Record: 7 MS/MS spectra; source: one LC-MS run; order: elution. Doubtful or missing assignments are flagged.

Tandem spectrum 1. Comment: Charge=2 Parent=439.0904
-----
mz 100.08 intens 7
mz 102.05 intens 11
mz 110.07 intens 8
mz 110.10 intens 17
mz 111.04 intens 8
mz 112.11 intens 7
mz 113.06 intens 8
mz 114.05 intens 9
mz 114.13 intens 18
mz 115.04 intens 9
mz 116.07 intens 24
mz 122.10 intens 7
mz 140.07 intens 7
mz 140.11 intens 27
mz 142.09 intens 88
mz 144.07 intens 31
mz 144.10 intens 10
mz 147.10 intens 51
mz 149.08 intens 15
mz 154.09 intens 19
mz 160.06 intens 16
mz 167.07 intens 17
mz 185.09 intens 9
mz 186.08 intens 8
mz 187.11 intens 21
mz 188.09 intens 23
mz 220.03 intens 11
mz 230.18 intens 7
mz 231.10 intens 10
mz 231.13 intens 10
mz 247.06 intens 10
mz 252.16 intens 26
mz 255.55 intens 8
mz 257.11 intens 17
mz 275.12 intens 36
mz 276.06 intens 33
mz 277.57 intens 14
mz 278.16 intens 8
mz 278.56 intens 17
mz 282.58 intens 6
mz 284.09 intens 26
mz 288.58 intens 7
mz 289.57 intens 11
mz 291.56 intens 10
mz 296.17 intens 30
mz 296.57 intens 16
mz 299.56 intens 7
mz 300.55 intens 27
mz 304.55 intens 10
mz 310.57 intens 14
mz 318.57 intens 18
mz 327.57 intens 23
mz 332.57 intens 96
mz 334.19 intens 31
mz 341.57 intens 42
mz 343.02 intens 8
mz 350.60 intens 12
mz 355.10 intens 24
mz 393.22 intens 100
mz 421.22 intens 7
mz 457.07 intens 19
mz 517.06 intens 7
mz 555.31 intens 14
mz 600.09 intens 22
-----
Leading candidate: unknown
Observed mass: 876.166 Da

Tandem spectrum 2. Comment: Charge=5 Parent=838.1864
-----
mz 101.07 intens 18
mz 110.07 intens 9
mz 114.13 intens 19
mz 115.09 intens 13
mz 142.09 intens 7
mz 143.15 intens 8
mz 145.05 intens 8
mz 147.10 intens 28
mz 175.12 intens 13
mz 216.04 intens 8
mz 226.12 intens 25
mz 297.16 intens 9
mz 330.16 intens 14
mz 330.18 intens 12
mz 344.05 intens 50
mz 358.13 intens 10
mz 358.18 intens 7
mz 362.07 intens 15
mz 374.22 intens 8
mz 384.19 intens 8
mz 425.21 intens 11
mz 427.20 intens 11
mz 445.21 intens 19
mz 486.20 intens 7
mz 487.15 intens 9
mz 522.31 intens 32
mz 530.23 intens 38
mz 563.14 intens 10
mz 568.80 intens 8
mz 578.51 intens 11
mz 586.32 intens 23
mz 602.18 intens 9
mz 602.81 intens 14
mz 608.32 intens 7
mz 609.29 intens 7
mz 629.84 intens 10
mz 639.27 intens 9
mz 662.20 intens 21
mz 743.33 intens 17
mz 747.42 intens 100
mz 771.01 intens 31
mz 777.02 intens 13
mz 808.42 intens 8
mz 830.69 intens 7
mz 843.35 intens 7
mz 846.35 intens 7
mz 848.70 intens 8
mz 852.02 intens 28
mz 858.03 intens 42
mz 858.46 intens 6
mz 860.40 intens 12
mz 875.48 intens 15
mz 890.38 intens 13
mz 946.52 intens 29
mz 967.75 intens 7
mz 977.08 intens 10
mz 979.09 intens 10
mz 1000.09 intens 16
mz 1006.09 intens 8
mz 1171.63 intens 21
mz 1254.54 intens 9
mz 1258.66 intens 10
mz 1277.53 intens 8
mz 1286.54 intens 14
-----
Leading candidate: [TMTpro]-SSEPVREDSSGM[Oxidation]HHENQTY[Phospho]PPYSPQAQPQPIHR
ID confidence: 0.85
Could also be: something else, probability 0.15
Calculated monoisotopic mass: 4185.8925 Da
Intensity explained: 55%
Observed mass: 4185.896 Da
Marked peaks: 101.07 = immonium Q; 110.07 = immonium H; 175.12 = y_1; 216.04 = immonium Y(ph); 226.12 = int. PQ; 297.16 = int. PQA; 358.18 = int. PPY; 374.22 = y_6++; 384.19 = int. SPQA; 425.21 = int. PQAQ; 445.21 = int. PPYS; 522.31 = y_4; 586.32 = y_10++; 602.81 = b_8++; 608.32 = b_3; 629.84 = y_11++; 743.33 = b_17+++; 747.42 = y_6; 777.02 = b_18+++; 808.42 = y_14++; 858.03 = b_19+++; 858.46 = y_7-NH3; 860.40 = b_13++; 875.48 = y_7; 890.38 = b_20+++; 946.52 = y_8; 977.08 = b_22+++; 1006.09 = b_23+++; 1171.63 = y_10; 1258.66 = y_11; 1277.53 = b_19-H2O++; 1286.54 = b_19++

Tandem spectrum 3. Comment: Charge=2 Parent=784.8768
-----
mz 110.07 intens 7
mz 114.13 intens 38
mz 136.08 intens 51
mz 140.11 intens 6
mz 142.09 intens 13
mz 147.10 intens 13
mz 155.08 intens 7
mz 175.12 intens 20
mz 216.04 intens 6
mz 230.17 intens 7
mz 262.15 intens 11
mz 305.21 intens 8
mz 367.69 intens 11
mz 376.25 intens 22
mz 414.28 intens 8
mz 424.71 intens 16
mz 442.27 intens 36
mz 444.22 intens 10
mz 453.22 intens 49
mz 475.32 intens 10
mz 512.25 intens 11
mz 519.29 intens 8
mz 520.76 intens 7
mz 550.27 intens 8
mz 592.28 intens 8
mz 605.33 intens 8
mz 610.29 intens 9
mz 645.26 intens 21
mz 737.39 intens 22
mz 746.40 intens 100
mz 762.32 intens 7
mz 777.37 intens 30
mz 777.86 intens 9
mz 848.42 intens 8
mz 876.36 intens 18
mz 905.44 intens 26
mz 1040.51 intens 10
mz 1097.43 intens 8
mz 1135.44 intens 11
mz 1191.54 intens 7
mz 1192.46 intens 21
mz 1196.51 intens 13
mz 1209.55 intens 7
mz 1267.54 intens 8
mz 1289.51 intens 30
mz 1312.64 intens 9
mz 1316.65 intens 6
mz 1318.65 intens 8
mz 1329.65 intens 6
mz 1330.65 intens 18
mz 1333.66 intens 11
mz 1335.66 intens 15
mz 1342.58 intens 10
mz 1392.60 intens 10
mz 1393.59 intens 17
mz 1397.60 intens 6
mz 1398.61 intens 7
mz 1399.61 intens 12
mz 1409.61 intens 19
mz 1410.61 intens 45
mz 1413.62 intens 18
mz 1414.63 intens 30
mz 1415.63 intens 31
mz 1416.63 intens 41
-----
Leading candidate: [TMTpro]-AVC[Carbamidomethyl]STY[Phospho]LQSR
ID confidence: 0.65
Could also be: [TMTpro]-AVC[Carbamidomethyl]S[Phospho]TYLQSR, probability 0.15; [TMTpro]-AVC[Carbamidomethyl]ST[Phospho]YLQSR, probability 0.10
The fragments leave the site open.
Observed mass: 1567.739 Da
Marked peaks (best match): 136.08 = immonium Y; 175.12 = y_1; 216.04 = immonium Y(ph); 262.15 = y_2; 305.21 = cleaved tag; 376.25 = b_1; 475.32 = b_2

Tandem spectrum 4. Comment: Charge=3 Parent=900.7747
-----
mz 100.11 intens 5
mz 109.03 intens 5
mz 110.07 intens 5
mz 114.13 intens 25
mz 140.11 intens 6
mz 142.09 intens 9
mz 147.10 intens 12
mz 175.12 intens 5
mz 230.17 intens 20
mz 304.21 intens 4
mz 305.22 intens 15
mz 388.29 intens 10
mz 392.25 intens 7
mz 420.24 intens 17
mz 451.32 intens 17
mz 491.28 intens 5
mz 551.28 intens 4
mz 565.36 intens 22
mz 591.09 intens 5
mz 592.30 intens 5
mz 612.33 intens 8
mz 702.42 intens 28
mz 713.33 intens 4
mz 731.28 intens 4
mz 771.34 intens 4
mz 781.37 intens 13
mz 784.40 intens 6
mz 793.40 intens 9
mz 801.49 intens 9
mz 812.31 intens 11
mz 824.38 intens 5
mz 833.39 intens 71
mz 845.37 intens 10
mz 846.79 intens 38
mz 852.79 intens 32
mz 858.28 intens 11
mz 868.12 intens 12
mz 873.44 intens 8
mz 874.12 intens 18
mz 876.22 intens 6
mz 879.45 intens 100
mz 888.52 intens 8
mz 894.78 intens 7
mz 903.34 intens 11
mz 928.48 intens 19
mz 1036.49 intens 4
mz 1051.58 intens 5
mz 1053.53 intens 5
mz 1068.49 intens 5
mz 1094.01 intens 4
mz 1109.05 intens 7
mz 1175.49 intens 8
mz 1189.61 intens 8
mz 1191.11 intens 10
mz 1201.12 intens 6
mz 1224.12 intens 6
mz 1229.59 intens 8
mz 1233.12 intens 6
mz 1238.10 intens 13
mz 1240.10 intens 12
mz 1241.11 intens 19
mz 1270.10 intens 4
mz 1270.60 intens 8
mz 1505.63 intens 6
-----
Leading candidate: [TMTpro]-DM[Oxidation]YDK[TMTpro]EY[Phospho]YSVHNK[TMTpro]
ID confidence: 0.90
Could also be: [TMTpro]-DM[Oxidation]YDK[TMTpro]EYY[Phospho]SVHNK[TMTpro], probability 0.05
The fragments leave the site open.
Calculated monoisotopic mass: 2699.3124 Da
Intensity explained: 37%
Observed mass: 2699.302 Da
Marked peaks (best match): 110.07 = immonium H; 305.22 = cleaved tag; 392.25 = a_1; 420.24 = b_1; 451.32 = y_1; 565.36 = y_2; 702.42 = y_3; 781.37 = b_4-CH4SO; 801.49 = y_4; 845.37 = b_4; 868.12 = precursor-H3PO4+++; 879.45 = precursor-CH4SO+++; 888.52 = y_5; 894.78 = precursor-H2O+++; 928.48 = y_9++; 1051.58 = y_6; 1068.49 = b_11++

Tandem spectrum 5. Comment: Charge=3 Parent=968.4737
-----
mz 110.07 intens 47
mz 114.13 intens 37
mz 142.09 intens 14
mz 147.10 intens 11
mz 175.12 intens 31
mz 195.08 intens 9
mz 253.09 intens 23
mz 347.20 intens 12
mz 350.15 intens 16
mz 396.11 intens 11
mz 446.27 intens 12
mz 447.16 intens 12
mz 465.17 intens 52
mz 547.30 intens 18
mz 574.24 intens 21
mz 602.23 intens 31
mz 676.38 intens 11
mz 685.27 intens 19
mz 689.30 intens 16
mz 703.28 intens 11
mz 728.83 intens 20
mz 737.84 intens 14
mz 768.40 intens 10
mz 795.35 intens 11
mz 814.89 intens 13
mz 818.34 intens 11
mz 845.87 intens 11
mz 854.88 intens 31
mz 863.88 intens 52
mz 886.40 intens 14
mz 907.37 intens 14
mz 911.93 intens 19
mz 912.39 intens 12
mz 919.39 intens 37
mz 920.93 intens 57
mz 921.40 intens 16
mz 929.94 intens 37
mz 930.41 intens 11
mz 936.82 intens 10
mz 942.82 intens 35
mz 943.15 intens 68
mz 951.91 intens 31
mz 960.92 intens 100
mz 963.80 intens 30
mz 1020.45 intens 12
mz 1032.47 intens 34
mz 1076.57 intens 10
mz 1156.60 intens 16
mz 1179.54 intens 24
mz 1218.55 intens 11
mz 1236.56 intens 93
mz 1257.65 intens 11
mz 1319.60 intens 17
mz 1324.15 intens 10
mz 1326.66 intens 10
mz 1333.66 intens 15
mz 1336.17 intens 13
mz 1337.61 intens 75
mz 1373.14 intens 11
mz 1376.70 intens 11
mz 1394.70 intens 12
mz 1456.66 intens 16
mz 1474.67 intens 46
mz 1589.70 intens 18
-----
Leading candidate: [TMTpro]-NNY[Phospho]ALNTTATYAEPYRPIQYR
ID confidence: 0.55
Could also be: something else, probability 0.45
Observed mass: 2902.399 Da
Marked peaks: 175.12 = y_1; 676.38 = y_5

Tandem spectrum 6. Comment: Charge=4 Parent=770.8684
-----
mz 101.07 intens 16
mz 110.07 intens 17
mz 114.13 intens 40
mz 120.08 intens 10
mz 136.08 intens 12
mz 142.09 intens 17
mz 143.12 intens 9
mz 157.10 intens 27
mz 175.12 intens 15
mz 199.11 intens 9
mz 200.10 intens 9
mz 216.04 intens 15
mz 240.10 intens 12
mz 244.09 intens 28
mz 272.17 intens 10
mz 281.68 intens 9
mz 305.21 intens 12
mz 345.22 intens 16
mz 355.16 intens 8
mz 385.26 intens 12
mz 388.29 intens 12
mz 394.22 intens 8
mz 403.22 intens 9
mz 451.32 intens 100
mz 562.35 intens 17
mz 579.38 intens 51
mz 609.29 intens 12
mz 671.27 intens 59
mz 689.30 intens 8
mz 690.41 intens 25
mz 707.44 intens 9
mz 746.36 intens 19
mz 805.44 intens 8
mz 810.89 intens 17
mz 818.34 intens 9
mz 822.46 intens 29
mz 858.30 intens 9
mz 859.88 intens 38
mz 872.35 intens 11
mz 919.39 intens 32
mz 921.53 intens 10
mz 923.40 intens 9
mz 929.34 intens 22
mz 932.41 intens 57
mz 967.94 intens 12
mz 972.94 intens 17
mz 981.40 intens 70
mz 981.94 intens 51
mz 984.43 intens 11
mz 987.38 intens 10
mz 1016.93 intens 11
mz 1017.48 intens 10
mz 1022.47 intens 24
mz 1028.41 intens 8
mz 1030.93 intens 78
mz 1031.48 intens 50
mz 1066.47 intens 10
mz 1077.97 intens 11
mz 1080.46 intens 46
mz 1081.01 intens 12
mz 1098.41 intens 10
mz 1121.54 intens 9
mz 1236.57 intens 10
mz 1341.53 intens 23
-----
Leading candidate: [TMTpro]-SS[Phospho]GSGSSVADERVDY[Phospho]VVVDQQK[TMTpro]
ID confidence: 0.25
Could also be: [TMTpro]-S[Phospho]SGSGSSVADERVDY[Phospho]VVVDQQK[TMTpro], probability 0.25; [TMTpro]-SSGS[Phospho]GSSVADERVDY[Phospho]VVVDQQK[TMTpro], probability 0.20; [TMTpro]-SSGSGS[Phospho]SVADERVDY[Phospho]VVVDQQK[TMTpro], probability 0.15; something else, probability 0.15
The fragments leave the site open.
Observed mass: 3079.444 Da
Marked peaks (best match): 101.07 = immonium Q; 136.08 = immonium Y; 216.04 = immonium Y(ph); 244.09 = int. DQ; 281.68 = y_2-NH3++; 305.21 = cleaved tag; 403.22 = y_4-NH3++; 451.32 = y_1; 562.35 = y_2-NH3; 579.38 = y_2; 690.41 = y_3-NH3; 707.44 = y_3; 805.44 = y_4-NH3; 810.89 = b_14-H3PO4++; 822.46 = y_4; 859.88 = b_14++; 921.53 = y_5; 932.41 = b_15-H3PO4++; 981.40 = b_15++; 981.94 = b_16-H3PO4++; 1030.93 = b_16++; 1031.48 = b_17-H3PO4++; 1080.46 = b_17++; 1081.01 = b_18-H3PO4++; 1121.54 = b_10-H3PO4

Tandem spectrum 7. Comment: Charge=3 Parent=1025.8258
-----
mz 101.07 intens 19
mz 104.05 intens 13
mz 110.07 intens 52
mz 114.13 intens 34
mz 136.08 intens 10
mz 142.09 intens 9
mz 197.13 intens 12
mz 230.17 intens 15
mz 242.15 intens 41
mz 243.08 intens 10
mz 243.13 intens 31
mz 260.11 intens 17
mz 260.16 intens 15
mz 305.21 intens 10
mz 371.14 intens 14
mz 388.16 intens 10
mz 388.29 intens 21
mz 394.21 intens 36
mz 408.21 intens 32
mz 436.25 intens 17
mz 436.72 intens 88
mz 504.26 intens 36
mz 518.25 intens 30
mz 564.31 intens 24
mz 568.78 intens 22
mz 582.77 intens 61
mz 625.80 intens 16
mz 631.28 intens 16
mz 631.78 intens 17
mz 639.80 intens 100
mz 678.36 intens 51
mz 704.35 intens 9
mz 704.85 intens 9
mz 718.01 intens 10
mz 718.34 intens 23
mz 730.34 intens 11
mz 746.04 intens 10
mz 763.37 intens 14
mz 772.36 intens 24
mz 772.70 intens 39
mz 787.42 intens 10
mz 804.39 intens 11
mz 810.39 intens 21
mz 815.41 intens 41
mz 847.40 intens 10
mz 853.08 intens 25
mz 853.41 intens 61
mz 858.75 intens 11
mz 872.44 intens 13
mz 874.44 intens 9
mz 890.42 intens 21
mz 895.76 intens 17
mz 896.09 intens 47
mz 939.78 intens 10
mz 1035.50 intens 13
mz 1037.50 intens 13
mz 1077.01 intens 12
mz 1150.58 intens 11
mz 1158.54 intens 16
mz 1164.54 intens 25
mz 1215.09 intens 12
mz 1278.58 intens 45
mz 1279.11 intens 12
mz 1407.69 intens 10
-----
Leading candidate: [TMTpro]-MQNHGYENPTY[Phospho]K[TMTpro]YLEQMQI
ID confidence: 0.45
Could also be: [TMTpro]-MQNHGYENPTYK[TMTpro]Y[Phospho]LEQMQI, probability 0.35; [TMTpro]-MQNHGYENPT[Phospho]YK[TMTpro]YLEQMQI, probability 0.15
The fragments leave the site open.
Observed mass: 3074.456 Da
Marked peaks (best match): 101.07 = immonium Q; 104.05 = immonium M; 110.07 = immonium H; 136.08 = immonium Y; 242.15 = y_2-H2O; 243.13 = y_2-NH3; 260.11 = int. QM; 260.16 = y_2; 305.21 = cleaved tag; 388.16 = int. QMQ; 408.21 = b_4++; 436.25 = b_1; 436.72 = b_5++; 518.25 = b_6++; 564.31 = b_2; 582.77 = b_7++; 631.28 = y_5-NH3; 639.80 = b_8++; 678.36 = b_3; 787.42 = a_4; 815.41 = b_4; 872.44 = b_5; 874.44 = int. PTY[Phospho]K[TMTpro]; 1035.50 = b_6; 1037.50 = int. PTY[Phospho]K[TMTpro]Y; 1150.58 = int. PTY[Phospho]K[TMTpro]YL; 1164.54 = b_7; 1278.58 = b_8; 1279.11 = b_15++

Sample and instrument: The sample under study is from Homo sapiens. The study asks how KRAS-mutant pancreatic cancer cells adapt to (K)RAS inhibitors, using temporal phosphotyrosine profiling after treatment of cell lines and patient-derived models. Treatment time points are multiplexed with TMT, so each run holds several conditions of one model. Enzymatic digestion was performed using trypsin. Instrument = Orbitrap Exploris 480; fragmentation = HCD.